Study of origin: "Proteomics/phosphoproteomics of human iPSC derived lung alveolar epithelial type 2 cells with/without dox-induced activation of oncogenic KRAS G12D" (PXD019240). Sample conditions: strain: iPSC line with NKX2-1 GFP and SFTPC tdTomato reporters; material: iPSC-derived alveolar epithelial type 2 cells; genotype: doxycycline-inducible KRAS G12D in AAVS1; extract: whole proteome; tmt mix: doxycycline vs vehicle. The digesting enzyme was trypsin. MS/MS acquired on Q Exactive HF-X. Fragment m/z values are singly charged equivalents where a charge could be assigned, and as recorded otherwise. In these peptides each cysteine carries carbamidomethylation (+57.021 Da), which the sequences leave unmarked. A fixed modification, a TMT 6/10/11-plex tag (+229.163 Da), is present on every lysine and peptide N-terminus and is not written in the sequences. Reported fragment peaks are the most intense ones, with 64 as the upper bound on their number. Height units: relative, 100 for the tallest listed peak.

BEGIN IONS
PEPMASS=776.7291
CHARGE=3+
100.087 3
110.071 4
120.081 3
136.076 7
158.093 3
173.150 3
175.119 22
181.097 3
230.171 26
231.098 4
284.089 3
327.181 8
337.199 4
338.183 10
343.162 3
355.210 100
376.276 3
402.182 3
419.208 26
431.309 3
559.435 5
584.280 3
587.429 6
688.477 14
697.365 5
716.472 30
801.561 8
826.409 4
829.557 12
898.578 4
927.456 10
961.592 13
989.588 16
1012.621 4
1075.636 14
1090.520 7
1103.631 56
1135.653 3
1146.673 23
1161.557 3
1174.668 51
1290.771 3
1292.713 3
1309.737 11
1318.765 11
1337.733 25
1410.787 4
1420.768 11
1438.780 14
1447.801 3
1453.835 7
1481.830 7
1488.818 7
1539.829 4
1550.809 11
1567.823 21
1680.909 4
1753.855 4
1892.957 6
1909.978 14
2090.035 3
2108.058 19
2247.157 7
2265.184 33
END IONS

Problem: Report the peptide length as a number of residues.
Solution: A total of 15 residues.

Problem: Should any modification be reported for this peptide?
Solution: Yep: oxidation on M14.

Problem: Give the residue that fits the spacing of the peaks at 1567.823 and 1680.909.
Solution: The separation is 113.086, consistent with leucine or isoleucine (L/I) at residue mass 113.084.

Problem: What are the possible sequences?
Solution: KEICNAYTELNDPM[Oxidation]R
ID confidence: 0.99
Close rivals: -

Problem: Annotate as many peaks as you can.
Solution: y1 = 175.119 | y3 = 419.208 | b1 = 587.429 | b2 = 716.472 | b3 = 829.557 | b4 = 989.588 | b5 = 1103.631 | b6 = 1174.668 | b7 = 1337.733 | b8 = 1438.780 | b9 = 1567.823 | b10 = 1680.909 | b12 = 1909.978 | y1-NH3 = 158.093 | y3-CH4SO = 355.210 | y3-NH3 = 402.182 | y5-CH4SO = 584.280 | y6-CH4SO = 697.365 | y7-CH4SO = 826.409 | y8-CH4SO = 927.456 | y9-CH4SO = 1090.520 | y10-CH4SO = 1161.557 | b8-H2O = 1420.768 | b9-NH3 = 1550.809 | b12-NH3 = 1892.957 | a1 = 559.435 | a2 = 688.477 | a3 = 801.561 | a4 = 961.592 | a5 = 1075.636 | a6 = 1146.673 | a7 = 1309.737 | a8 = 1410.787 | a9 = 1539.829 | internal-TE = 231.098 | internal-LND = 343.162 | immonium Y = 136.076 | intact tag = 230.171

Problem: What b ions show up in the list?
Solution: b1, b2, b3, b4, b5, b6, b7, b8, b9, b10 and b12.

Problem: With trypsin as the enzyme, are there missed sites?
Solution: Missed cleavage count: 1; located after K1.